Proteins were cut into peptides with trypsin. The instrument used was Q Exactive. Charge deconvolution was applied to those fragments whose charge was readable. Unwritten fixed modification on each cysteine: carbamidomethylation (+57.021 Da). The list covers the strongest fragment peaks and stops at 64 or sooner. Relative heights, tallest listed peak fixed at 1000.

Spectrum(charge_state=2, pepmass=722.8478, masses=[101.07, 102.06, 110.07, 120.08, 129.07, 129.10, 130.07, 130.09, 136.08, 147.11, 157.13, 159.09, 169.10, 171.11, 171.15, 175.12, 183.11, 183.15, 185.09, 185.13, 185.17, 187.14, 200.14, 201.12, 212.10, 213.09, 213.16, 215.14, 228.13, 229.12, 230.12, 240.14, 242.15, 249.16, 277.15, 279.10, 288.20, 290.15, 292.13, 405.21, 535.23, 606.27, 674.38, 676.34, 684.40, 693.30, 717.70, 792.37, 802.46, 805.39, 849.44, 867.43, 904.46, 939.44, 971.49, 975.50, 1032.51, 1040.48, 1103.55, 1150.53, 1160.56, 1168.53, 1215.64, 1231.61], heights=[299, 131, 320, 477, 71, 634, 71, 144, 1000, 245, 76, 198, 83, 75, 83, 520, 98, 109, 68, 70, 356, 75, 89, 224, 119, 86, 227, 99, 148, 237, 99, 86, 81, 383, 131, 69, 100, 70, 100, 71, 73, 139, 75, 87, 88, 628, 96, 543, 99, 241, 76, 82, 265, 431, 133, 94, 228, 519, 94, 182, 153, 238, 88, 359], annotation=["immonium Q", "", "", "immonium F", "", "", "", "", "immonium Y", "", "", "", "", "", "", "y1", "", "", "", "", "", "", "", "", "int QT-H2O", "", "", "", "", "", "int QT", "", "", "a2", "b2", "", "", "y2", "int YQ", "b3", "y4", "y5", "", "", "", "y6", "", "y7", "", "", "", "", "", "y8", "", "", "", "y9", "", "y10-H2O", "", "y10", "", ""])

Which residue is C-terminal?
R, arginine.

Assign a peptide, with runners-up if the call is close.
LYQTFVSAMNDR
Certainty: 99%

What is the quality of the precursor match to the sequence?
Using the theoretical m/z of 722.8481, one obtains an error of -0.4 ppm.

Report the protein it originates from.
Cleavage and polyadenylation specificity factor subunit, putative (Tb04.2L9.510, Q581U7), residues 306 to 317.

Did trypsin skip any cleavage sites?
Missed sites: 0.